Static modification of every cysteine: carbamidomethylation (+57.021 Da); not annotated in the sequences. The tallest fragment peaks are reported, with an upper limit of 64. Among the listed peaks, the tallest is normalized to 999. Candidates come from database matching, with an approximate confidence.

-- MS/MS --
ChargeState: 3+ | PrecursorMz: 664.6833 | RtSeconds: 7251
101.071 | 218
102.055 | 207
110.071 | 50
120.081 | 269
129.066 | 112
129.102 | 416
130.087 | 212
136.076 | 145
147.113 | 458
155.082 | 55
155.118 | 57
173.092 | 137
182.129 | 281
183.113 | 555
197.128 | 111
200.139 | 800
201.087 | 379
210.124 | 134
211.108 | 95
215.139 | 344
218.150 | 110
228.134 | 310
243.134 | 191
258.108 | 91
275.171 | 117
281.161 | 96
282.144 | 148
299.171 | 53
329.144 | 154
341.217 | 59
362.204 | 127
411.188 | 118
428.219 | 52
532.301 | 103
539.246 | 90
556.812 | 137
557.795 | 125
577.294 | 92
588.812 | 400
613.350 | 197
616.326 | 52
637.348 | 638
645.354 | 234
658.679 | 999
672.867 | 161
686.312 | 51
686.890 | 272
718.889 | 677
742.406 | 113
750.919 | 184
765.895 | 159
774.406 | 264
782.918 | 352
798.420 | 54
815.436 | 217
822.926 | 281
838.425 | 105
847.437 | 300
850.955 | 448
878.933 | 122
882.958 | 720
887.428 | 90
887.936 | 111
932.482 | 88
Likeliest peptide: QVAEQFLNM(+15.99)RGGLGLSGAK
Probability: 99%
Chemical formula: C85H142N26O27S | Mass error: +1.1 ppm | Explained intensity: 73% | Bonds covered: 10 of 18 | Source protein: Cytochrome b-c1 complex subunit 2, mitochondrial (UQCRC2, P22695) | Organism: Homo sapiens | Observed mass: 1991.028 Da | Stretches of unproven order: Q1-V2, N8-L15
Ion assignments: 101.07 -> a1, 102.06 -> imm E, 120.08 -> imm F, 129.07 -> internal-GA, 129.10 -> y1-H2O, 130.09 -> y1-NH3, 147.11 -> y1, 173.09 -> y4-NH3++, 200.14 -> a2, 201.09 -> internal-AE, 210.12 -> b2-H2O, 211.11 -> b2-NH3, 218.15 -> y2, 228.13 -> b2, 258.11 -> internal-EQ, 275.17 -> y3, 281.16 -> b3-H2O, 282.14 -> b3-NH3, 299.17 -> b3, 329.14 -> internal-AEQ, 341.22 -> internal-GLGL, 362.20 -> y4, 411.19 -> b4-NH3, 539.25 -> b5-NH3, 556.81 -> y12-CH4SO++, 588.81 -> y12++, 613.35 -> y13-CH4SO++, 645.35 -> y13++, 658.68 -> prec-H2O+++, 686.31 -> b6-NH3, 686.89 -> y14-CH4SO++, 718.89 -> y14++, 742.41 -> y9-NH3, 750.92 -> y15-CH4SO++, 774.41 -> y15-NH3++, 782.92 -> y15++, 798.42 -> b7-H2O, 815.44 -> y16-CH4SO++, 838.43 -> y16-H2O++, 847.44 -> y16++, 850.96 -> y17-CH4SO++, 882.96 -> y17++

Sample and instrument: The sample was obtained from Homo sapiens. Recorded for this sample: method: Q Exactive, LC-MS/MS. Proteins were proteolysed with trypsin. Peptides were fragmented with HCD.